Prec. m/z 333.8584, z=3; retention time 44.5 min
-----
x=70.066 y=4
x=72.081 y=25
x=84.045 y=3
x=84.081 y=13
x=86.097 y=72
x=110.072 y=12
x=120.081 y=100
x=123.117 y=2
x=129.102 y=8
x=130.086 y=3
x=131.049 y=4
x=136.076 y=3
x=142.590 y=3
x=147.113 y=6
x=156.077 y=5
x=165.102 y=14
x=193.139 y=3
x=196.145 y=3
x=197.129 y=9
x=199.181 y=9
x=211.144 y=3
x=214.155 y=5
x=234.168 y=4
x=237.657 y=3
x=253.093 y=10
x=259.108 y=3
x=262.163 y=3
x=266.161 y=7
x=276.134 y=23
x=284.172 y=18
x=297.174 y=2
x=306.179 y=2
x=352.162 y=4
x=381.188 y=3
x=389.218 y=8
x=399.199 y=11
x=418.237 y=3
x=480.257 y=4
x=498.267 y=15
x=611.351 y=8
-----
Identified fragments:
  147.113 y1 +K
  284.172 y2 +H
  142.590 y2²⁺
  399.199 y3 +D
  498.267 y4 +V
  611.351 y5 +I
  306.179 y5²⁺
  276.134 b2 +FQ
  389.218 b3 +I
  129.102 y1-H2O
  130.086 y1-NH3
  266.161 y2-H2O
  381.188 y3-H2O
  480.257 y4-H2O
  297.174 y5-H2O²⁺
  418.237 y7-NH3²⁺
  259.108 b2-NH3
  253.093 internal DH
  352.162 internal VDH
  72.081 immonium V
  84.045 immonium Q-NH3
  84.081 immonium K-NH3
  86.097 immonium L/I
  110.072 immonium H
  120.081 immonium F
Interpretation: FQIIVDHK, probability 0.99
PTMs: none | Chemical formula: C47H74N12O12 | Precursor error: -1.5 ppm | Matched intensity: 83% | Backbone bonds with an ion: 6 of 7 | Organism: Caenorhabditis elegans | Residues whose order the peaks leave open: F1-Q2

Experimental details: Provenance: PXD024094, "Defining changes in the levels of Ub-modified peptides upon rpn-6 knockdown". The sample was sourced from Caenorhabditis elegans. Conditions of this sample: material: whole worms; genotype: wild type; time: day 5 of adulthood; extract: diGly (K-ε-GG) peptide enrichment; treatment: vector RNAi (control). The sample was digested using trypsin. Tandem mass spectra were obtained on Q Exactive HF by means of HCD fragmentation.